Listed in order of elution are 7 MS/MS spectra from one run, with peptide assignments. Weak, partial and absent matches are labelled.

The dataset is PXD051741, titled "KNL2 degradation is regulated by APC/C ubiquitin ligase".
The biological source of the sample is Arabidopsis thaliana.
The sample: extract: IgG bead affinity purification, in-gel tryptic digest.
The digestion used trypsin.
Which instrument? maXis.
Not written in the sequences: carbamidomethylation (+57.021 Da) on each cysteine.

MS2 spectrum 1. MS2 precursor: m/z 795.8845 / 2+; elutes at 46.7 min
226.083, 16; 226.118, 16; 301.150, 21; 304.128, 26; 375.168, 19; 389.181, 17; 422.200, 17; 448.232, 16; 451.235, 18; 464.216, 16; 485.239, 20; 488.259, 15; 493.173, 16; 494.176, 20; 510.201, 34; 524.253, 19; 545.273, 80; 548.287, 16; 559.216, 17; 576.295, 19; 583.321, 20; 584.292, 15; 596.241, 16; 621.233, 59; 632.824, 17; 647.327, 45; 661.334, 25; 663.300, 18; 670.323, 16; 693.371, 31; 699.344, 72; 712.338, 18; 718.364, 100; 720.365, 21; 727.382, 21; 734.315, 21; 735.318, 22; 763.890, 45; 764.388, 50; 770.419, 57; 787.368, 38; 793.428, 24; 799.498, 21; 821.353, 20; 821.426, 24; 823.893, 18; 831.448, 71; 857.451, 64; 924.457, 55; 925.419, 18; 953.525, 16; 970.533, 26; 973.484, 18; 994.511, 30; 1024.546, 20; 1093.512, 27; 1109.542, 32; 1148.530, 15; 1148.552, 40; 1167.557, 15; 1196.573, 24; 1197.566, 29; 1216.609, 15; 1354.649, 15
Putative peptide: (pyro)-QSFM(ox)QLSPKPWDK (0.90)
Bonds covered: 5 of 12
Annotation:
226.083, 16 none; 226.118, 16 none; 301.150, 21 none; 304.128, 26 none; 375.168, 19 none; 389.181, 17 none; 422.200, 17 none; 448.232, 16 none; 451.235, 18 none; 464.216, 16 none; 485.239, 20 none; 488.259, 15 none; 493.173, 16 b4; 494.176, 20 none; 510.201, 34 SFM(ox)Q internal; 524.253, 19 none; 545.273, 80 y4; 548.287, 16 none; 559.216, 17 none; 576.295, 19 none; 583.321, 20 none; 584.292, 15 none; 596.241, 16 none; 621.233, 59 b5; 632.824, 17 none; 647.327, 45 none; 661.334, 25 none; 663.300, 18 none; 670.323, 16 b6-CH4SO; 693.371, 31 none; 699.344, 72 none; 712.338, 18 none; 718.364, 100 none; 720.365, 21 none; 727.382, 21 none; 734.315, 21 b6; 735.318, 22 none; 763.890, 45 prec-CH4SO 2+; 764.388, 50 prec-CH4SO 2+ iso1; 770.419, 57 y6; 787.368, 38 prec-NH3 2+; 793.428, 24 none; 799.498, 21 none; 821.353, 20 b7; 821.426, 24 none; 823.893, 18 none; 831.448, 71 none; 857.451, 64 y7; 924.457, 55 none; 925.419, 18 none; 953.525, 16 none; 970.533, 26 y8; 973.484, 18 none; 994.511, 30 none; 1024.546, 20 none; 1093.512, 27 none; 1109.542, 32 none; 1148.530, 15 none; 1148.552, 40 none; 1167.557, 15 none; 1196.573, 24 none; 1197.566, 29 none; 1216.609, 15 none; 1354.649, 15 none
Probably co-isolated: SFSASDYIAAQCLR (2+), giving y3 448.232, y4 576.295, y5 647.327, y6 718.364, y7 831.448, y8 994.511, y9 1109.542, y10 1196.573, y12 1354.649

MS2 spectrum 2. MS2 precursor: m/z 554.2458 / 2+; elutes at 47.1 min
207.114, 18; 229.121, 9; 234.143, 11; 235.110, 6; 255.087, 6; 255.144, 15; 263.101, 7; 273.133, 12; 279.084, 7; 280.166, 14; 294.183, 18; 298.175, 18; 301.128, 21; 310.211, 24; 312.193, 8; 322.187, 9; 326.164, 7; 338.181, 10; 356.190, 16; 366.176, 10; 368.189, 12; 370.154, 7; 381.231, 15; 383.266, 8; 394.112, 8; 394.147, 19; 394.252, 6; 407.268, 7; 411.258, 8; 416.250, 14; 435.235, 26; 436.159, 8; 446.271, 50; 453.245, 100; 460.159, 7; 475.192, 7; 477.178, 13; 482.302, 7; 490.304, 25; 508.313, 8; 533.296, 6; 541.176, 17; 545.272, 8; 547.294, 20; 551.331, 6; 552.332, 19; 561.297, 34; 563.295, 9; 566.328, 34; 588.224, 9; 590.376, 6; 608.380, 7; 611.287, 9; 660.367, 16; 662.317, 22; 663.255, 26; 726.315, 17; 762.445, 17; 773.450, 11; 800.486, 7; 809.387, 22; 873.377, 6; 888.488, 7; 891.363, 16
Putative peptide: SFFDMM(ox)VSK (0.50); SFFDM(ox)MVSK (0.40)
Annotation, taking the likeliest candidate:
207.114, 18 a2; 229.121, 9 none; 234.143, 11 y2; 235.110, 6 b2; 255.087, 6 none; 255.144, 15 none; 263.101, 7 none; 273.133, 12 none; 279.084, 7 none; 280.166, 14 none; 294.183, 18 none; 298.175, 18 none; 301.128, 21 none; 310.211, 24 none; 312.193, 8 none; 322.187, 9 none; 326.164, 7 none; 338.181, 10 none; 356.190, 16 none; 366.176, 10 none; 368.189, 12 none; 370.154, 7 none; 381.231, 15 none; 383.266, 8 none; 394.112, 8 none; 394.147, 19 none; 394.252, 6 none; 407.268, 7 none; 411.258, 8 none; 416.250, 14 y4-CH4SO; 435.235, 26 none; 436.159, 8 none; 446.271, 50 none; 453.245, 100 none; 460.159, 7 none; 475.192, 7 none; 477.178, 13 none; 482.302, 7 none; 490.304, 25 none; 508.313, 8 none; 533.296, 6 none; 541.176, 17 none; 545.272, 8 none; 547.294, 20 none; 551.331, 6 none; 552.332, 19 none; 561.297, 34 none; 563.295, 9 none; 566.328, 34 none; 588.224, 9 none; 590.376, 6 none; 608.380, 7 none; 611.287, 9 y5; 660.367, 16 none; 662.317, 22 y6-CH4SO; 663.255, 26 none; 726.315, 17 y6; 762.445, 17 none; 773.450, 11 none; 800.486, 7 none; 809.387, 22 y7-CH4SO; 873.377, 6 y7; 888.488, 7 none; 891.363, 16 none

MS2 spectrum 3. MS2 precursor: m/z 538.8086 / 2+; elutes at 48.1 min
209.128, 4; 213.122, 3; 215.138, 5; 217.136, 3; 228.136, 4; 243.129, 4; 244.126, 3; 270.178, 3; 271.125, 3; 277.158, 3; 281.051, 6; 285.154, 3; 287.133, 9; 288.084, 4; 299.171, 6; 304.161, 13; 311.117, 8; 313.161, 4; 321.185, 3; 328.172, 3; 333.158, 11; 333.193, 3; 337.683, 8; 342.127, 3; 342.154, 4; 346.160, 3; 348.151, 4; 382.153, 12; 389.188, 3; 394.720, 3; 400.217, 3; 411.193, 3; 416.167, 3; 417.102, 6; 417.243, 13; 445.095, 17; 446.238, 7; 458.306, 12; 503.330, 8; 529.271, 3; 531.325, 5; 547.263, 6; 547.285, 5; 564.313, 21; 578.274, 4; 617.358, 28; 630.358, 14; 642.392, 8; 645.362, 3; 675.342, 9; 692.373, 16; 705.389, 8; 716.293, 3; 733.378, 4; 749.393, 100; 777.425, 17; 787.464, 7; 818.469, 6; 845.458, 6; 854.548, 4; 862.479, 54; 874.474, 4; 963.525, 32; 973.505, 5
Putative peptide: LTLGQFIER (0.99)
Bonds covered: 7 of 8
Annotation:
209.128, 4 none; 213.122, 3 none; 215.138, 5 b2; 217.136, 3 none; 228.136, 4 none; 243.129, 4 none; 244.126, 3 none; 270.178, 3 none; 271.125, 3 none; 277.158, 3 none; 281.051, 6 none; 285.154, 3 none; 287.133, 9 y2-NH3; 288.084, 4 none; 299.171, 6 LGQ internal; 304.161, 13 y2; 311.117, 8 none; 313.161, 4 none; 321.185, 3 none; 328.172, 3 none; 333.158, 11 none; 333.193, 3 none; 337.683, 8 y5-H2O 2+; 342.127, 3 none; 342.154, 4 none; 346.160, 3 none; 348.151, 4 none; 382.153, 12 none; 389.188, 3 none; 394.720, 3 none; 400.217, 3 y3-NH3; 411.193, 3 none; 416.167, 3 none; 417.102, 6 none; 417.243, 13 y3; 445.095, 17 none; 446.238, 7 LGQF internal; 458.306, 12 none; 503.330, 8 none; 529.271, 3 none; 531.325, 5 none; 547.263, 6 none; 547.285, 5 y4-NH3; 564.313, 21 y4; 578.274, 4 none; 617.358, 28 none; 630.358, 14 none; 642.392, 8 none; 645.362, 3 none; 675.342, 9 y5-NH3; 692.373, 16 y5; 705.389, 8 none; 716.293, 3 none; 733.378, 4 none; 749.393, 100 y6; 777.425, 17 none; 787.464, 7 none; 818.469, 6 none; 845.458, 6 y7-NH3; 854.548, 4 none; 862.479, 54 y7; 874.474, 4 none; 963.525, 32 y8; 973.505, 5 none

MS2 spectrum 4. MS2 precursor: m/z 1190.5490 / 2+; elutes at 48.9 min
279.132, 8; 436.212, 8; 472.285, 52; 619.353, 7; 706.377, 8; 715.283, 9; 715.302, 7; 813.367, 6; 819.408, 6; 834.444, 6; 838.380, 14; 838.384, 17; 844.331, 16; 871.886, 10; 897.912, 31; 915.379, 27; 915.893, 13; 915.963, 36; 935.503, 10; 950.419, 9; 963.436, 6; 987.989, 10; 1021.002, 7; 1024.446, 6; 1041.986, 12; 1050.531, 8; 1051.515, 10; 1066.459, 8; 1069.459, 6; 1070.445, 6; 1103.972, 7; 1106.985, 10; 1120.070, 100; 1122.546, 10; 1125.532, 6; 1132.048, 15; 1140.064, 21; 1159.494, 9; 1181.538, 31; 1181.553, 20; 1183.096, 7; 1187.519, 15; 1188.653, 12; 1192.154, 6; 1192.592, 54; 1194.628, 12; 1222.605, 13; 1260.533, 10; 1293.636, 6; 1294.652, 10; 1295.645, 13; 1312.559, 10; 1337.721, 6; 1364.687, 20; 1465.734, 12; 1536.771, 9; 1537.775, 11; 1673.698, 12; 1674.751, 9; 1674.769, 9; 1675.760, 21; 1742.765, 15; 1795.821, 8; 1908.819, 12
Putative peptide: ADEEQAAEATAATADTQSFPSLR (0.99)
Bonds covered: 12 of 22
Annotation:
279.132, 8 none; 436.212, 8 none; 472.285, 52 y4; 619.353, 7 y5; 706.377, 8 y6; 715.283, 9 b7; 715.302, 7 none; 813.367, 6 none; 819.408, 6 none; 834.444, 6 y7; 838.380, 14 none; 838.384, 17 none; 844.331, 16 b8; 871.886, 10 none; 897.912, 31 none; 915.379, 27 b9; 915.893, 13 none; 915.963, 36 none; 935.503, 10 y8; 950.419, 9 none; 963.436, 6 none; 987.989, 10 none; 1021.002, 7 none; 1024.446, 6 none; 1041.986, 12 none; 1050.531, 8 y9; 1051.515, 10 none; 1066.459, 8 none; 1069.459, 6 b11-H2O; 1070.445, 6 b11-NH3; 1103.972, 7 none; 1106.985, 10 none; 1120.070, 100 none; 1122.546, 10 none; 1125.532, 6 none; 1132.048, 15 none; 1140.064, 21 none; 1159.494, 9 none; 1181.538, 31 prec-H2O 2+; 1181.553, 20 none; 1183.096, 7 none; 1187.519, 15 none; 1188.653, 12 none; 1192.154, 6 none; 1192.592, 54 none; 1194.628, 12 none; 1222.605, 13 y11; 1260.533, 10 none; 1293.636, 6 y12; 1294.652, 10 none; 1295.645, 13 none; 1312.559, 10 b14-H2O; 1337.721, 6 none; 1364.687, 20 y13; 1465.734, 12 y14; 1536.771, 9 y15; 1537.775, 11 y15 iso1; 1673.698, 12 none; 1674.751, 9 none; 1674.769, 9 none; 1675.760, 21 none; 1742.765, 15 none; 1795.821, 8 none; 1908.819, 12 b19

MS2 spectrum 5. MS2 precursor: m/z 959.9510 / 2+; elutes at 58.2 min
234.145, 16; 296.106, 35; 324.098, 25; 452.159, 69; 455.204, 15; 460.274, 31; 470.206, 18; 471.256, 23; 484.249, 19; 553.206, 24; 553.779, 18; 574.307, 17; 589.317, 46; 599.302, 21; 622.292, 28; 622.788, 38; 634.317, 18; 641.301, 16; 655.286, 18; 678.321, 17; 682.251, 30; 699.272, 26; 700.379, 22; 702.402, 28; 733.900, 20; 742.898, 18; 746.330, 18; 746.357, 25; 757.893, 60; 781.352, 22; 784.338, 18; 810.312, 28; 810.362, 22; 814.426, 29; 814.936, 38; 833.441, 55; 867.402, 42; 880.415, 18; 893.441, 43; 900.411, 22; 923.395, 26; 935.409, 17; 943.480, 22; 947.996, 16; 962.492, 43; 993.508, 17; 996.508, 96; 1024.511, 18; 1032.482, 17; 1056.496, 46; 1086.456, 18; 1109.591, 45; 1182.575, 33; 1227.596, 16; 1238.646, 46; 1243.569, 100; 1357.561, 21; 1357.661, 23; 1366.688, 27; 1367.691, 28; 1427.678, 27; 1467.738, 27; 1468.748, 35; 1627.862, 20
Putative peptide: CYQTEQLYMLEEAIK (0.99)
Bonds covered: 10 of 14
Annotation:
234.145, 16 none; 296.106, 35 a2; 324.098, 25 b2; 452.159, 69 b3; 455.204, 15 none; 460.274, 31 y4; 470.206, 18 none; 471.256, 23 none; 484.249, 19 none; 553.206, 24 b4; 553.779, 18 none; 574.307, 17 none; 589.317, 46 y5; 599.302, 21 none; 622.292, 28 none; 622.788, 38 none; 634.317, 18 none; 641.301, 16 none; 655.286, 18 none; 678.321, 17 none; 682.251, 30 b5; 699.272, 26 none; 700.379, 22 none; 702.402, 28 y6; 733.900, 20 none; 742.898, 18 none; 746.330, 18 none; 746.357, 25 none; 757.893, 60 none; 781.352, 22 none; 784.338, 18 none; 810.312, 28 b6; 810.362, 22 none; 814.426, 29 none; 814.936, 38 none; 833.441, 55 y7; 867.402, 42 none; 880.415, 18 none; 893.441, 43 none; 900.411, 22 none; 923.395, 26 b7; 935.409, 17 none; 943.480, 22 none; 947.996, 16 none; 962.492, 43 none; 993.508, 17 none; 996.508, 96 y8; 1024.511, 18 none; 1032.482, 17 none; 1056.496, 46 none; 1086.456, 18 b8; 1109.591, 45 y9; 1182.575, 33 none; 1227.596, 16 none; 1238.646, 46 none; 1243.569, 100 none; 1357.561, 21 none; 1357.661, 23 none; 1366.688, 27 y11; 1367.691, 28 y11 iso1; 1427.678, 27 none; 1467.738, 27 y12; 1468.748, 35 y12 iso1; 1627.862, 20 none

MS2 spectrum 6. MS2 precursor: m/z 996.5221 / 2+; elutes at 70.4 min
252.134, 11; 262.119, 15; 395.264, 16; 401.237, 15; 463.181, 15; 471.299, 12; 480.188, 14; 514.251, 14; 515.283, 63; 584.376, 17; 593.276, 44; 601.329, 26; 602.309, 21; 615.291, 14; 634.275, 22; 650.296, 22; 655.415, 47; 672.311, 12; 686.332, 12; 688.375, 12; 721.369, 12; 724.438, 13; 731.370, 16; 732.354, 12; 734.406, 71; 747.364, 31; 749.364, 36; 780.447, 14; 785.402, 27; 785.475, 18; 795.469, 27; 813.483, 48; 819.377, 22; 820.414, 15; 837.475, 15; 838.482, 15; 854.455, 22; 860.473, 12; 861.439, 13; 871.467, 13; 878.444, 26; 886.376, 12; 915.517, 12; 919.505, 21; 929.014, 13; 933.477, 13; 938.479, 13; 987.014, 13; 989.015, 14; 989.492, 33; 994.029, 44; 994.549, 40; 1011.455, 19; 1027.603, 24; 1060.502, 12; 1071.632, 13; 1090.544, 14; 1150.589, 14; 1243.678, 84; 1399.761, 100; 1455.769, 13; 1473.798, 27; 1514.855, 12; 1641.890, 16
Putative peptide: NFSMLGVSELEDSPLLLK (0.90)
Bonds covered: 7 of 17
Annotation:
252.134, 11 none; 262.119, 15 b2; 395.264, 16 none; 401.237, 15 none; 463.181, 15 none; 471.299, 12 none; 480.188, 14 b4; 514.251, 14 none; 515.283, 63 none; 584.376, 17 none; 593.276, 44 b5; 601.329, 26 none; 602.309, 21 none; 615.291, 14 none; 634.275, 22 none; 650.296, 22 b6; 655.415, 47 none; 672.311, 12 none; 686.332, 12 none; 688.375, 12 none; 721.369, 12 a7; 724.438, 13 none; 731.370, 16 none; 732.354, 12 none; 734.406, 71 none; 747.364, 31 none; 749.364, 36 b7; 780.447, 14 none; 785.402, 27 none; 785.475, 18 y7; 795.469, 27 none; 813.483, 48 none; 819.377, 22 b8-NH3; 820.414, 15 none; 837.475, 15 none; 838.482, 15 none; 854.455, 22 none; 860.473, 12 none; 861.439, 13 none; 871.467, 13 none; 878.444, 26 none; 886.376, 12 none; 915.517, 12 none; 919.505, 21 none; 929.014, 13 none; 933.477, 13 none; 938.479, 13 none; 987.014, 13 none; 989.015, 14 none; 989.492, 33 none; 994.029, 44 none; 994.549, 40 none; 1011.455, 19 none; 1027.603, 24 y9; 1060.502, 12 none; 1071.632, 13 none; 1090.544, 14 none; 1150.589, 14 none; 1243.678, 84 y11; 1399.761, 100 y13; 1455.769, 13 none; 1473.798, 27 none; 1514.855, 12 none; 1641.890, 16 none

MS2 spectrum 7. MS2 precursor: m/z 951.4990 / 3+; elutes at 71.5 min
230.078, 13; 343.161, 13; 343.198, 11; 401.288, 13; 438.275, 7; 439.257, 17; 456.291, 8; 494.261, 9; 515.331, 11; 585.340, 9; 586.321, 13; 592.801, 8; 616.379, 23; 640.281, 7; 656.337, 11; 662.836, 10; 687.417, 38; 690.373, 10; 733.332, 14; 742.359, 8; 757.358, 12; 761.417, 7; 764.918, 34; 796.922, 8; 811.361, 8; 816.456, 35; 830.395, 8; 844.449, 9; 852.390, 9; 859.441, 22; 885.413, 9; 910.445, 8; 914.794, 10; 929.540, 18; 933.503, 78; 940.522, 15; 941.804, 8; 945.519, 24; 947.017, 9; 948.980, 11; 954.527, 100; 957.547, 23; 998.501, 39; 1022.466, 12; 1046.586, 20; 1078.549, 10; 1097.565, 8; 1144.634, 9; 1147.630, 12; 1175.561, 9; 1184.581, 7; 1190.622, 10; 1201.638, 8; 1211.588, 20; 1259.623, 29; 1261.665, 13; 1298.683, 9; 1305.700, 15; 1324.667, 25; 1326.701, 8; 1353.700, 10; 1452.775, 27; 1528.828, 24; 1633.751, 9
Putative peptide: NYRPAFEYGLLPGLAISAMEHYVLK (0.90)
Bonds covered: 6 of 24
Annotation:
230.078, 13 none; 343.161, 13 none; 343.198, 11 none; 401.288, 13 none; 438.275, 7 none; 439.257, 17 none; 456.291, 8 none; 494.261, 9 none; 515.331, 11 none; 585.340, 9 none; 586.321, 13 none; 592.801, 8 none; 616.379, 23 none; 640.281, 7 none; 656.337, 11 none; 662.836, 10 b11 2+; 687.417, 38 none; 690.373, 10 none; 733.332, 14 none; 742.359, 8 none; 757.358, 12 none; 761.417, 7 none; 764.918, 34 y14 2+; 796.922, 8 none; 811.361, 8 none; 816.456, 35 none; 830.395, 8 none; 844.449, 9 none; 852.390, 9 none; 859.441, 22 none; 885.413, 9 none; 910.445, 8 none; 914.794, 10 none; 929.540, 18 none; 933.503, 78 none; 940.522, 15 none; 941.804, 8 none; 945.519, 24 none; 947.017, 9 none; 948.980, 11 none; 954.527, 100 none; 957.547, 23 none; 998.501, 39 none; 1022.466, 12 none; 1046.586, 20 none; 1078.549, 10 none; 1097.565, 8 b20 2+; 1144.634, 9 none; 1147.630, 12 none; 1175.561, 9 none; 1184.581, 7 none; 1190.622, 10 y10; 1201.638, 8 y22-NH3 2+; 1211.588, 20 b10; 1259.623, 29 none; 1261.665, 13 y11; 1298.683, 9 none; 1305.700, 15 none; 1324.667, 25 b11; 1326.701, 8 none; 1353.700, 10 b24 2+; 1452.775, 27 none; 1528.828, 24 y14; 1633.751, 9 none